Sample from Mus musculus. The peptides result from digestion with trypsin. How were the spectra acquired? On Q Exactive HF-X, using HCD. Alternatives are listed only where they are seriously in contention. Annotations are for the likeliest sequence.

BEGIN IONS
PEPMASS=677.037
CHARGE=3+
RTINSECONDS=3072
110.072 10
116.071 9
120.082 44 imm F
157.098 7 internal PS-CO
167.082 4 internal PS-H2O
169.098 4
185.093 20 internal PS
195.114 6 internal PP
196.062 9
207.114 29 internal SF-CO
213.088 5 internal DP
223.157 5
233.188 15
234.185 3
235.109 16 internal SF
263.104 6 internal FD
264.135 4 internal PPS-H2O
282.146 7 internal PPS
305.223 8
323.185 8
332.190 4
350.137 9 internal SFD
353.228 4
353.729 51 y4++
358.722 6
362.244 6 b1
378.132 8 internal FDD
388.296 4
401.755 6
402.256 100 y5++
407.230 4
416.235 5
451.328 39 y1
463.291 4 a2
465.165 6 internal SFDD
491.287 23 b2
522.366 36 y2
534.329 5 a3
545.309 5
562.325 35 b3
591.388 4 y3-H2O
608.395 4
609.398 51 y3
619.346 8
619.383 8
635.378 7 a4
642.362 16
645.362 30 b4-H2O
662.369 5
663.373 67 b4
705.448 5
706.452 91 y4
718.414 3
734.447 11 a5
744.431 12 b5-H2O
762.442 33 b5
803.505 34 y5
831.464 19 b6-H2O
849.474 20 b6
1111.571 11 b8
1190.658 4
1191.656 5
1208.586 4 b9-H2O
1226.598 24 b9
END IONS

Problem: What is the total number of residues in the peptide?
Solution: Its length is 14 residues.

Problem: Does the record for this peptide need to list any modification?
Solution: Yes. On the peptide: a TMTpro tag on the N-terminus and a TMTpro tag on K14.

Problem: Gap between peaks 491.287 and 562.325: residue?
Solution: The separation is 71.038, consistent with alanine (A) at residue mass 71.037.

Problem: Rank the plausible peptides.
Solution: (+304.21)-GEATVSFDDPPSAK(+304.21), 0.99

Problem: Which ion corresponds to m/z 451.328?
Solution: The ion y1 gives the peak at m/z 451.328; it corresponds to the last residue (K), charge 1+.

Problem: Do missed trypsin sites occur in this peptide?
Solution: No missed cleavages.

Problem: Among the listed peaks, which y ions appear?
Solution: y1, y2, y3, y4 and y5.

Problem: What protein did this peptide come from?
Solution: RNA-binding protein FUS (Fus, P56959), residues 328 to 341 (other genes whose proteins hold it: 3).